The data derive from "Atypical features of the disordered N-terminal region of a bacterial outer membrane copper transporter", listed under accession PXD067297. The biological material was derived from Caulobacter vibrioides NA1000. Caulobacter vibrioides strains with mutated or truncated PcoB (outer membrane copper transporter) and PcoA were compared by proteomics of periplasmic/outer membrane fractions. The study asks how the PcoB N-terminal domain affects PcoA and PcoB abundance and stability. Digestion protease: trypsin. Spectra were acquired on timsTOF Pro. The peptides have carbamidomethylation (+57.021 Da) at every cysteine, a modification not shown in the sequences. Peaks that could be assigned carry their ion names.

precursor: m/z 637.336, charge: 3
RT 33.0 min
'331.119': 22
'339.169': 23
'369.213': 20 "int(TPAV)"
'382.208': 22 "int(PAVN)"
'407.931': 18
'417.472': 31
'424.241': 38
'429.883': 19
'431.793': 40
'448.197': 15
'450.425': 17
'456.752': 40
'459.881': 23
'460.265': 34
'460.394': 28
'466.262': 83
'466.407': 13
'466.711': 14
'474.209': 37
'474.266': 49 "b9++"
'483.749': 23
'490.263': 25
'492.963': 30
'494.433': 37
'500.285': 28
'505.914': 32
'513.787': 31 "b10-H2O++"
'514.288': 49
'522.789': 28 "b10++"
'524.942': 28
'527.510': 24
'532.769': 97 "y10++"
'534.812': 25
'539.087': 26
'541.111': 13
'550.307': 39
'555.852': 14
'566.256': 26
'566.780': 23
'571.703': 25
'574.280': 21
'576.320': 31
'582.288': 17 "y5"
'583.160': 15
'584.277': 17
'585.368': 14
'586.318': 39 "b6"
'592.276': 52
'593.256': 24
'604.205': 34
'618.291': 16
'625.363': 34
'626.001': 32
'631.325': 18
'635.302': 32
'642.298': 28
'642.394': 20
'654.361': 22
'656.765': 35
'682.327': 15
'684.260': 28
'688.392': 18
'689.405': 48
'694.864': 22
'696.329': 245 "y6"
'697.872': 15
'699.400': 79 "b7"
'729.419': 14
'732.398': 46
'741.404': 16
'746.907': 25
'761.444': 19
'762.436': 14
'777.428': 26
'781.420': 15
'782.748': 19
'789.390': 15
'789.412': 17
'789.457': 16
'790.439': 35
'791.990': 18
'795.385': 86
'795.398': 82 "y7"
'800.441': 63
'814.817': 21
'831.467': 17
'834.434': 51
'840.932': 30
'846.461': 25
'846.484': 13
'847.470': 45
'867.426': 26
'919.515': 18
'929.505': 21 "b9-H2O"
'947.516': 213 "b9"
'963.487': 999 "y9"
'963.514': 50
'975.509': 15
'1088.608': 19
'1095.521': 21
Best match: ASADKILFTPAVNYNTGK (confidence 0.90)
Molecular formula: C86H136N22O27
Intensity explained: 45%
Cleavages seen: 8 of 17
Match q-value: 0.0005
Source protein: TonB-dependent receptor (CCNA_03249, A0A0H3CBW4)
Protein positions: 614-631